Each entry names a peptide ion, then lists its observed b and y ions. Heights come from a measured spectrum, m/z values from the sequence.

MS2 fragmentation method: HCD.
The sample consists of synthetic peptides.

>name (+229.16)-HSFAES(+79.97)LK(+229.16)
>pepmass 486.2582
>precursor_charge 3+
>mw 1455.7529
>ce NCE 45
Peak m/z  intensity  label
184.118  0.12  b1^2
227.634  0.18  b2^2
301.168  0.08  b3^2
336.687  0.03  b4^2
367.229  0.59  b1
376.276  1.00  y1
454.261  0.69  b2
489.360  0.16  y2
601.330  0.20  b3
672.367  0.08  b4
801.409  0.02  b5

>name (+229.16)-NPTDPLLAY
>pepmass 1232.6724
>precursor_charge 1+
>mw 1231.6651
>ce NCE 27
Peak m/z  intensity  label
344.213  0.11  b1
542.314  0.04  b3
576.339  0.03  y5
657.341  1.00  b4
754.393  0.02  b5
867.477  0.14  b6
889.467  0.10  y8
980.561  0.27  b7
1051.599  0.26  b8

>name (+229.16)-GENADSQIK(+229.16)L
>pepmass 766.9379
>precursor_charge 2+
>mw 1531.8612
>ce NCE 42
Peak m/z  intensity  label
287.192  0.29  b1
416.234  0.46  b2
489.360  0.64  y2
530.277  0.40  b3
601.314  0.20  b4
602.444  0.25  y3
701.391  0.10  b9^2
716.341  1.00  b5
730.502  0.07  y4
803.373  0.28  b6
817.534  0.32  y5
931.432  0.53  b7
1003.599  0.05  y7
1044.516  0.19  b8
1117.641  0.04  y8

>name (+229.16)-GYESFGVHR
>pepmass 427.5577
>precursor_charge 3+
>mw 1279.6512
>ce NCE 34
Peak m/z  intensity  label
156.593  0.08  y2^2
175.119  0.37  y1
206.127  0.03  y3^2
234.638  0.09  y4^2
287.192  0.13  b1
308.172  0.08  y5^2
312.178  0.31  y2
411.246  0.17  y3
416.209  0.02  y7^2
450.255  0.56  b2
468.268  1.00  y4
579.298  0.62  b3
615.336  0.24  y5
666.330  0.53  b4
702.368  0.14  y6
813.398  0.05  b5
870.419  0.09  b6

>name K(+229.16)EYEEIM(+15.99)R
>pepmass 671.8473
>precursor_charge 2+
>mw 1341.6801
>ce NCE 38
Peak m/z  intensity  label
175.119  0.79  y1
390.210  0.12  b4^2
435.238  0.14  y3
454.732  0.13  b5^2
487.308  0.66  b2
511.274  0.04  b6^2
564.281  0.07  y4
650.371  0.29  b3
779.414  0.61  b4
856.387  0.04  y6
908.456  1.00  b5
1021.540  0.27  b6
1168.576  0.03  b7

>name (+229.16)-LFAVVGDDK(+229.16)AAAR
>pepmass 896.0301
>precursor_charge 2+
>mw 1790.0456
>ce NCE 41
Peak m/z  intensity  label
175.119  0.29  y1
246.156  0.04  y2
317.193  0.04  y3
343.254  1.00  b1
388.230  0.09  y4
430.761  0.05  y6^2
490.323  0.63  b2
561.360  0.72  b3
660.428  0.41  b4
702.419  0.03  b9^2
724.907  0.04  y12^2
737.937  0.07  b10^2
745.488  0.76  y5
759.497  0.14  b5
773.456  0.05  b11^2
808.974  0.05  b12^2
816.518  0.03  b6
860.515  0.44  y6
931.545  0.07  b7
975.542  0.06  y7
1032.564  0.14  y8
1046.572  0.08  b8
1131.632  0.14  y9
1230.700  0.07  y10
1301.737  0.10  y11
1448.806  0.10  y12

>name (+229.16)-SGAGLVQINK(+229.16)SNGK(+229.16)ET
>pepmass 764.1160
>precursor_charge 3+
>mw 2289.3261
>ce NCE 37
Peak m/z  intensity  label
120.066  0.15  y1
317.202  0.41  b1
374.224  0.24  b2
445.261  0.32  b3
502.282  0.49  b4
606.366  0.10  y3
611.364  0.22  y7^2
615.366  1.00  b5
663.387  0.25  y4
668.385  0.27  y8^2
713.943  0.29  b10^2
714.435  0.98  b6
724.927  0.19  y9^2
757.459  0.17  b11^2
777.430  0.37  y5
788.957  0.24  y10^2
814.480  0.20  b12^2
838.491  0.19  y11^2
842.493  0.59  b7
842.991  0.07  b13^2
864.462  0.41  y6
923.544  0.12  y13^2
987.573  0.15  y15^2
1069.620  0.41  b9
1221.720  0.08  y7
1335.763  0.15  y8
1448.847  0.08  y9
1576.906  0.05  y10

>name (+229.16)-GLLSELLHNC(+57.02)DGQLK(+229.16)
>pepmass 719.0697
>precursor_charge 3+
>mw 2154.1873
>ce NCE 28
Peak m/z  intensity  label
376.276  0.40  y1
400.276  0.03  b2
489.360  0.28  y2
513.360  0.05  b3
532.274  0.09  y7^2
546.834  0.67  b8^2
600.392  0.03  b4
600.803  1.00  y8^2
603.856  0.66  b9^2
617.418  0.07  y3
657.345  0.16  y9^2
674.440  0.55  y4
683.871  0.30  b10^2
713.887  0.20  y10^2
729.434  0.40  b5
741.385  0.76  b11^2
769.895  0.17  b12^2
778.409  0.04  y11^2
789.467  0.28  y5
833.925  0.28  b13^2
842.518  0.43  b6
878.467  0.04  y13^2
890.467  0.19  b14^2
949.497  0.39  y6
955.603  0.74  b7
1063.540  0.55  y7
1092.661  0.08  b8
1200.599  0.11  y8

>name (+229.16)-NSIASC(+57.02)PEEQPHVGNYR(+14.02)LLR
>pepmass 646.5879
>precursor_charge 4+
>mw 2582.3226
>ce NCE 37
Peak m/z  intensity  label
175.119  0.21  y1
288.203  0.06  y2
344.213  0.06  b1
381.224  0.06  y9^3
401.287  0.04  y3
413.575  0.08  y10^3
431.245  0.39  b2
453.269  0.06  y7^2
502.804  0.08  y8^2
544.329  0.47  b3
571.333  0.16  y9^2
574.641  0.11  y14^3
615.366  0.65  b4
619.859  1.00  y10^2
683.889  0.21  y11^2
702.398  0.41  b5
748.410  0.37  y12^2
812.931  0.17  y13^2
861.458  0.69  y14^2
941.473  0.04  y15^2
984.989  0.03  y16^2
1020.508  0.03  y17^2

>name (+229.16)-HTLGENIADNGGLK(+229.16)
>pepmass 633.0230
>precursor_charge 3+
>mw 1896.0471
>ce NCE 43
Peak m/z  intensity  label
184.118  0.02  b1^2
234.642  0.07  b2^2
291.184  0.07  b3^2
319.695  0.24  b4^2
367.229  0.48  b1
376.276  1.00  y1
384.216  0.31  b5^2
441.238  0.40  b6^2
468.277  0.54  b2
489.360  0.22  y2
497.780  0.05  b7^2
546.381  0.25  y3
581.361  0.33  b3
603.403  0.34  y4
638.382  0.28  b4
717.446  0.19  y5
767.425  0.41  b5
832.473  0.14  y6
881.468  0.53  b6
903.510  0.09  y7

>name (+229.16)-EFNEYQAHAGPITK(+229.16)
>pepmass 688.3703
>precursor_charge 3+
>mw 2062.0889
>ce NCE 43
Peak m/z  intensity  label
359.213  0.23  b1
376.276  0.35  y1
476.793  0.03  y7^2
477.323  0.56  y2
506.281  0.15  b2
512.311  0.01  y8^2
590.407  0.08  y3
620.324  0.32  b3
624.796  0.06  b8^2
660.315  0.01  b9^2
687.460  0.31  y4
688.825  0.02  b10^2
744.482  0.56  y5
749.367  1.00  b4
815.519  0.34  y6
912.430  0.43  b5
952.578  0.04  y7
1040.489  0.47  b6
1111.526  0.32  b7

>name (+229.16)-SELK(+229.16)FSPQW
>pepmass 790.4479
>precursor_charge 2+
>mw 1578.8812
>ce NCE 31
Peak m/z  intensity  label
205.097  0.02  y1
317.202  0.09  b1
333.156  0.05  y2
430.208  0.35  y3
446.245  0.23  b2
458.797  0.19  b4^2
517.241  0.07  y4
532.331  0.27  b5^2
559.329  0.10  b3
575.847  0.72  b6^2
624.374  0.08  b7^2
688.403  1.00  b8^2
916.587  0.18  b4
1021.567  0.09  y6
1063.655  0.20  b5
1134.651  0.13  y7
1150.687  0.37  b6
1263.693  0.07  y8

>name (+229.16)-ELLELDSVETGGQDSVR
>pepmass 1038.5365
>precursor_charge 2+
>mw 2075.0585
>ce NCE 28
Peak m/z  intensity  label
175.119  0.23  y1
359.213  0.41  b1
361.219  0.88  y3
472.297  0.42  b2
476.246  0.05  y4
585.381  0.44  b3
661.326  0.06  y6
714.424  0.56  b4
718.348  0.13  y7
819.396  0.36  y8
827.508  0.32  b5
942.535  1.00  b6
948.438  0.29  y9
1047.506  0.10  y10
1128.635  0.16  b8
1134.539  0.76  y11
1249.566  0.30  y12
1257.678  0.31  b9
1358.725  0.10  b10
1362.650  0.30  y13
1491.692  0.26  y14
1604.776  0.09  y15
1715.854  0.15  b14
1717.860  0.06  y16